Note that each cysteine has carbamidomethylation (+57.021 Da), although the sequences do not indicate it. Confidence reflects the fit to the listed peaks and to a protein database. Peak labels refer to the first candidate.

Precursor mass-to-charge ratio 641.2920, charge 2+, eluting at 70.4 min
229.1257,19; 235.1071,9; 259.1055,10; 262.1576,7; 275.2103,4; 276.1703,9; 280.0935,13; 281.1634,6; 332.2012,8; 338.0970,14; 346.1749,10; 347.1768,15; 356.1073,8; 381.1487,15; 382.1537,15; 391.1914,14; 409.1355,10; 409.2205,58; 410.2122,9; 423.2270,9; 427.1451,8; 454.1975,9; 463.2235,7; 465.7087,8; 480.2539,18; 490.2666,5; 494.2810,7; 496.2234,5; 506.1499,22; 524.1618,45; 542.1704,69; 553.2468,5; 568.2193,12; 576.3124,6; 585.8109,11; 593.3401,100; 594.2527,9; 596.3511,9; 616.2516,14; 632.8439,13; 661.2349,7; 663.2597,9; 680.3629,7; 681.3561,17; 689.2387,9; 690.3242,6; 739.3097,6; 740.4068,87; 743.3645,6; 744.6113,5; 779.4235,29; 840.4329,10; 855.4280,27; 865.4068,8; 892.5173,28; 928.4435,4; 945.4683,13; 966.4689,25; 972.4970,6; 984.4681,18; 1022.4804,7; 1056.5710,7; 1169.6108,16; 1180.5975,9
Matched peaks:
mz,ion
235.11,int(FS)
280.09,b3-H2O
409.14,b4-H2O
409.22,y3
427.15,b4
463.22,y4-NH3
480.25,y4
524.16,b5-H2O
542.17,b5
576.31,y5-NH3
593.34,y5
689.24,b6
740.41,y6
855.43,y7
966.47,y8-H2O
984.47,y8
Candidate peptides:
1. (pyro)-QGEEDFLAFSR (0.99)
Formula: C57H80N14O20
Precursor error: +1.6 ppm
Explained intensity: 51%
Order taken from the database: Q1-E3, F9-R11

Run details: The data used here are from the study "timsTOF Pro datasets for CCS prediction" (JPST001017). Organism of origin: Escherichia coli. Tryptic digest of E. coli proteins, SCX StageTip fractionation, LC-MS/MS on timsTOF Pro with trapped ion mobility. Sample conditions: run type: fraction series; extract: tryptic digest, SCX StageTip fractionation; fraction: SCX fraction 1. The peptides come from proteins digested with trypsin. Spectra from timsTOF Pro.